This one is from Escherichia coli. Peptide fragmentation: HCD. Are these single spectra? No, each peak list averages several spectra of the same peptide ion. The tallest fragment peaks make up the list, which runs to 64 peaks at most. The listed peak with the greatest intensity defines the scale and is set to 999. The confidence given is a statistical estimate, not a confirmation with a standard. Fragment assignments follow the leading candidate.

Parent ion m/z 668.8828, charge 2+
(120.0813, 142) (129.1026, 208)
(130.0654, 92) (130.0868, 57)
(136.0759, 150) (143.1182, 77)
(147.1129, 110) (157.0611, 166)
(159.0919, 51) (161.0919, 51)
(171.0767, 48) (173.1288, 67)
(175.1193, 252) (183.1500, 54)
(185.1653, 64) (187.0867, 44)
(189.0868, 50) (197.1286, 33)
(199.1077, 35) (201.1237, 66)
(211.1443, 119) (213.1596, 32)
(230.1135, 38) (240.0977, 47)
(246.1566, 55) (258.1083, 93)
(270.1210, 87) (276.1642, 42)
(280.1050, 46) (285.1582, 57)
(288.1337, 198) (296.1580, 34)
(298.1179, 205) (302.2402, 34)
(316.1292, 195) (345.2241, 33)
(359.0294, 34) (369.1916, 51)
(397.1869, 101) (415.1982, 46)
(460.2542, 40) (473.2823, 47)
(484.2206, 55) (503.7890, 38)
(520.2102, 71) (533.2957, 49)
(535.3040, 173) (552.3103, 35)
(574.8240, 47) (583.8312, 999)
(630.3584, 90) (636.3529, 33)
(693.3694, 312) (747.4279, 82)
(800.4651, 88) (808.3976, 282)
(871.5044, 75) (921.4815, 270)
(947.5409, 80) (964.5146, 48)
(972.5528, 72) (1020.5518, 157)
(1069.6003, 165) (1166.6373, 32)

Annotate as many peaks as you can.
175.1193 -> y1; 460.2542 -> y4; 630.3584 -> y6; 800.4651 -> y8; 871.5044 -> y9; 972.5528 -> y10; 1069.6003 -> y11; 535.3040 -> y11++; 583.8312 -> y12++; 574.8240 -> y12-H2O++; 143.1182 -> a2; 230.1135 -> int. TAG; 296.1580 -> int. PPT

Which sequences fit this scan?
GLPPTAGLGIGIDR
Probability: 0.99

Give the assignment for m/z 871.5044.
The signal at m/z 871.5044 corresponds to y9, namely the last 9 residues (AGLGIGIDR), charge 1+.